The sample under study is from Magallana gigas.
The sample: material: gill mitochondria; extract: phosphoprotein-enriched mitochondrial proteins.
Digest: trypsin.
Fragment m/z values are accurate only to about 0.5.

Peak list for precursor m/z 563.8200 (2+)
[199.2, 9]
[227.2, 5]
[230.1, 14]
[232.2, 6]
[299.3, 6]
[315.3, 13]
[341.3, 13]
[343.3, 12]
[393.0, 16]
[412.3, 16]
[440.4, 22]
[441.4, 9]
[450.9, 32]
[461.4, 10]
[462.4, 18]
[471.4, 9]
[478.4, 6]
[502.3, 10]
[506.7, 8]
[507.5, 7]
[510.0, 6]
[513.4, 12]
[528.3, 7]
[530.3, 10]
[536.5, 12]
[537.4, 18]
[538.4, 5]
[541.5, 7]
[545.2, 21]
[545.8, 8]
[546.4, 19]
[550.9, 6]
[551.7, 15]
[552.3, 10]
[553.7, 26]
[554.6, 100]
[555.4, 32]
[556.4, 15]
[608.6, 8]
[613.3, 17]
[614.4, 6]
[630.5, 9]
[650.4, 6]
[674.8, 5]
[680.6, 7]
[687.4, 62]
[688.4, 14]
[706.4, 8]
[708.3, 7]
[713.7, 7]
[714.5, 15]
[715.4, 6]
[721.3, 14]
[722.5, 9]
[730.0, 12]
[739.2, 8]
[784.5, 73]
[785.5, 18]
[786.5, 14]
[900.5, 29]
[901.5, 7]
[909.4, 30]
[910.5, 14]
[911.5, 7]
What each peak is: 199.2 [a2]; 227.2 [b2]; 232.2 [y2]; 341.3 [b3]; 412.3 [a4]; 440.4 [b4]; 450.9 [y9++]; 502.3 [y5]; 554.6 [prec-H2O++]; 613.3 [y6-NH3]; 614.4 [y6-NH3 iso1]; 630.5 [y6]; 687.4 [y7]; 688.4 [y7 iso1]; 900.5 [y9]; 901.5 [y9 iso1]
What it could be:
1. LINVGQNGVGR - very high
Modifications: none
Chemical formula: C47H83N17O15
Calculated monoisotopic mass: 1125.6255 Da
Mass error: -0.0 ppm
Share of listed intensity explained: 36%
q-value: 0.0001
Protein match: Large ribosomal subunit protein mL43 (A0A8W8ILX8)
Residues: 11-21
Organism: Magallana gigas